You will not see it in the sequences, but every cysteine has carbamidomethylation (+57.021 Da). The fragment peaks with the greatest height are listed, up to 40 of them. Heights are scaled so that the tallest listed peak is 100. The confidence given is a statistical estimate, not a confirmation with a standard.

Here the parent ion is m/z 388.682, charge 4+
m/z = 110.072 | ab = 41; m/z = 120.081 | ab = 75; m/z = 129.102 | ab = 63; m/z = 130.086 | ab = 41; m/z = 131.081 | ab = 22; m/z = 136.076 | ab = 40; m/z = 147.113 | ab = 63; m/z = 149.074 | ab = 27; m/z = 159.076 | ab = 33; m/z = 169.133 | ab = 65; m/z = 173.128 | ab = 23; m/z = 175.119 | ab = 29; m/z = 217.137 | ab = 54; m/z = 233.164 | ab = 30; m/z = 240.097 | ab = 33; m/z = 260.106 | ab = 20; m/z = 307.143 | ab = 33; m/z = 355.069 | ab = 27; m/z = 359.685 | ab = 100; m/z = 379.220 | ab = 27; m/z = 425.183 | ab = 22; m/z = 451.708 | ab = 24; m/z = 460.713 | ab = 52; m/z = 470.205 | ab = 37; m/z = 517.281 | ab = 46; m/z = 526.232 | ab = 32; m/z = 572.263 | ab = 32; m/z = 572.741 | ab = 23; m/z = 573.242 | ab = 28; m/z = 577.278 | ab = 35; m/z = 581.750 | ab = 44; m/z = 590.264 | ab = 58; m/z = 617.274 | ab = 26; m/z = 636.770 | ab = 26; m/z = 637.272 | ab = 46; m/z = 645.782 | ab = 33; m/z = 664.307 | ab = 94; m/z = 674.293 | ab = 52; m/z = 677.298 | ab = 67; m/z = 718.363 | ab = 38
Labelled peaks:
y1	147.11
y5	718.36
y5^2	359.69
y7^2	460.71
y8^2	526.23
y9^2	590.26
b10^2	645.78
y1-H2O	129.10
y1-NH3	130.09
y7-H2O^2	451.71
y9-NH3^2	581.75
b10-NH3^2	637.27
a2	217.14
int MQ	260.11
imm. H	110.07
imm. Y	136.08
Possible identities:
  IMQQMSDHRYDK - very high
Molecular formula: C64H102N20O21S2
Monoisotopic mass: 1550.6970 Da
Matched intensity: 45%
Bond coverage: 6 of 11
Precursor neutral mass: 1550.699 Da
Order taken from the database: I1-Q3, S6-D7, H8-Y10

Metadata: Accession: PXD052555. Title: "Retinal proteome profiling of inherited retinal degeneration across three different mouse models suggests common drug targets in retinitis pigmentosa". Species of origin: Mus musculus. Conditions of this sample: material: retina; genotype: Pde6b rd10 homozygous; health: retinitis pigmentosa model; time: postnatal day 38; setting: dark rearing to postnatal day 28, then cyclic light rearing for 9 days; sex: male. Digest: trypsin. Run on Q Exactive, fragmented with HCD.